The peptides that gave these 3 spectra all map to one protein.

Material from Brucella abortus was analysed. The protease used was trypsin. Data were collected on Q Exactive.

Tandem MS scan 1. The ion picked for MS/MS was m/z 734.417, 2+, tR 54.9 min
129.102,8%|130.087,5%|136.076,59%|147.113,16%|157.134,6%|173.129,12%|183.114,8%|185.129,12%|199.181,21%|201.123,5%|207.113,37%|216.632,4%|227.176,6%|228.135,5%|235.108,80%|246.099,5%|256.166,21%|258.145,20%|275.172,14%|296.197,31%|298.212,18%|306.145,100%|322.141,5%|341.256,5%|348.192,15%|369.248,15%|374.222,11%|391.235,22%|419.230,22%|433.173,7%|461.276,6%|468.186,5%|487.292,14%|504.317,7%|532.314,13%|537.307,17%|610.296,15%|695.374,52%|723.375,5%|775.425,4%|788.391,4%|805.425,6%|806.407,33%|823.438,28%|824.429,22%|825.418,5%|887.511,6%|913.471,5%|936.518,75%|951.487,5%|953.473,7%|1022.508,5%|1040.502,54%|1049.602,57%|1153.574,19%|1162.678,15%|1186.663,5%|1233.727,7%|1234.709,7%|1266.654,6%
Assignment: YAALLLQGTYVQK
Probability correct: 0.99
Annotation:
- 306.145: b3
- 235.108: b2
- 936.518: y8
- 136.076: imm Y
- 1049.602: y9
- 695.374: y6
- 207.113: a2
- 806.407: y7-NH3
- 823.438: y7
- 419.230: b4
- 391.235: a4
- 256.166: internal AAL
- 199.181: internal LL-CO
- 258.145: y2-NH3
- 298.212: internal ALL
- 537.307: y4
- 147.113: y1
- 1162.678: y10
- 348.192: y6++
- 369.248: internal AALL
- 275.172: y2
- 532.314: b5
- 185.129: internal AL
- 129.102: y1-H2O
- 504.317: a5
- 1233.727: y11
- 227.176: internal LL
- 805.425: y7-H2O
- 157.134: internal AL-CO
- 322.141: internal GTY
- 228.135: internal VQ
- 130.087: y1-NH3

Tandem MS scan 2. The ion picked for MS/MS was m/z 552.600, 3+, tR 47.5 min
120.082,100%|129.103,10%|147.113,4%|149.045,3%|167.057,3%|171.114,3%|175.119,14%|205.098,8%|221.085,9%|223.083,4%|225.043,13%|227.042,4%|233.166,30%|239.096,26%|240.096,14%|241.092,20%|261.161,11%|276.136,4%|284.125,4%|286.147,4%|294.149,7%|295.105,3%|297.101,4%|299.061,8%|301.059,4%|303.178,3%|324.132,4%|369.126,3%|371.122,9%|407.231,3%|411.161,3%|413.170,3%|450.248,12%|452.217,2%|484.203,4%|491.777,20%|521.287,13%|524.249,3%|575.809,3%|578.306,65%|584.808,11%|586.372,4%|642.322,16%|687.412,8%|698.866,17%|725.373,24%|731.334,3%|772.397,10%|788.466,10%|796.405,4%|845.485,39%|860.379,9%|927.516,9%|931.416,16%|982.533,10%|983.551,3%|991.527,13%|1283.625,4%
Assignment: FGDKPADEAFGAFQR
Probability correct: 0.99
Annotation:
- 120.082: imm F
- 578.306: y5
- 725.373: y6
- 931.416: b9
- 175.119: y1
- 521.287: y4
- 450.248: y3
- 860.379: b8
- 205.098: b2
- 796.405: y7
- 484.203: internal PADEA
- 276.136: internal FQ
- 284.125: internal PAD
- 286.147: y2-NH3
- 303.178: y2
- 413.170: internal PADE
- 731.334: b7
Probably co-isolated: IFIDGEHGTTGLQIR/3 at m/z 552.96, with b2 261.161, y5 586.372, y6 687.412, y7 788.466, y8 845.485

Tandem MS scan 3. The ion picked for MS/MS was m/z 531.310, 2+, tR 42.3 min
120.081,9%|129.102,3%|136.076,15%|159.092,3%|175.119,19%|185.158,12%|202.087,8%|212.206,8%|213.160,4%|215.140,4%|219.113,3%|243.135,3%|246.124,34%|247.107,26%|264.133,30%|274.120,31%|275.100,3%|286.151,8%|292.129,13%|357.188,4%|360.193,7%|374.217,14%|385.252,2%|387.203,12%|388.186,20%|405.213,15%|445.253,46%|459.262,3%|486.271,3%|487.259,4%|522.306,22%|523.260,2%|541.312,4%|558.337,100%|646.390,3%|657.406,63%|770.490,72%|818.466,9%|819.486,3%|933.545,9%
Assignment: QYLVLAAQR
Probability correct: 0.99
Annotation:
- 558.337: y5
- 770.490: y7
- 657.406: y6
- 445.253: y4
- 274.120: b2-H2O
- 264.133: a2
- 522.306: precursor-H2O++
- 388.186: b3-NH3
- 175.119: y1
- 405.213: b3
- 136.076: imm Y
- 374.217: y3
- 292.129: b2
- 387.203: b3-H2O
- 933.545: y8
- 286.151: y2-NH3
- 487.259: b4-NH3
- 357.188: y3-NH3
- 541.312: y5-NH3
- 213.160: internal LV
- 275.100: b2-NH3
- 486.271: b4-H2O

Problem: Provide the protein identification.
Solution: Sel1 repeat family protein (BruAb1_1693, Q57BH2).

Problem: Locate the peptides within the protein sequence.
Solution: FGDKPADEAFGAFQR (83-97), YAALLLQGTYVQK (158-170), QYLVLAAQR (250-258).

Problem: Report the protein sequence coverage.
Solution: The sequence coverage is 37 of 362 residues, equal to 10%.